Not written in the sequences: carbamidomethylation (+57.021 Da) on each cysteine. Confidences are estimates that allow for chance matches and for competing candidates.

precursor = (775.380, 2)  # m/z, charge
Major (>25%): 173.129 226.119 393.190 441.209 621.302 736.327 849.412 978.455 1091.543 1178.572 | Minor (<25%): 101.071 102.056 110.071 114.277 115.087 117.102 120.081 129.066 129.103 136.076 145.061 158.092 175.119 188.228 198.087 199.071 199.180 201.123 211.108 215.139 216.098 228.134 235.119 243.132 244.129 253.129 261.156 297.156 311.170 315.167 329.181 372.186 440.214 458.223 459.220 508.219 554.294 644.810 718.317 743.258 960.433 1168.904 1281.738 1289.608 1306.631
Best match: [+43.0058]-TVQSLEIDLDSMR (0.90)
Modifications: carbamylation on the N-terminus | Elemental formula: C63H108N18O25S | Calculated monoisotopic mass: 1548.7454 Da | Bonds covered: 11 of 12 | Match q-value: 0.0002 | Source protein: Keratin, type I cytoskeletal 18 (KRT18, P05783) | Observed mass: 1548.745 Da | Order not shown by the fragments: S11-M12
Fragment matches: 1178.572 y10 | 978.455 y8 | 849.412 y7 | 736.327 y6 | 621.302 y5 | 1091.543 y9 | 393.190 y3 | 441.209 b4-H2O | 226.119 b2-H2O | 173.129 int SL-CO | 228.134 int VQ | 175.119 y1 | 198.087 int QS-H2O | 201.123 int SL | 101.071 Imm-Q | 459.220 b4 | 216.098 int QS | 508.219 y4 | 1289.608 y11-NH3 | 145.061 b1 | 244.129 b2 | 644.810 y11-H2O++ | 297.156 int VQS-H2O | 554.294 b5-H2O | 1306.631 y11 | 329.181 int QSL | 102.056 Imm-E | 315.167 int VQS | 311.170 int QSL-H2O | 718.317 y6-H2O | 243.132 int LE | 158.092 y1-NH3 | 372.186 b3 | 458.223 int QSLE | 215.139 int LE-CO

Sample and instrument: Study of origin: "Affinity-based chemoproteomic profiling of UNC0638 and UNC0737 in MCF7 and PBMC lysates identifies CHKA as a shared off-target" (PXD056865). Source species: Homo sapiens. Sample conditions: strain: MCF7; material: whole cell lysate; extract: affinity pull-down on immobilised UNC0965 (biotinylated UNC0638). Protease used: trypsin. Acquired on Q Exactive. Charge deconvolution was applied to those fragments whose charge was readable.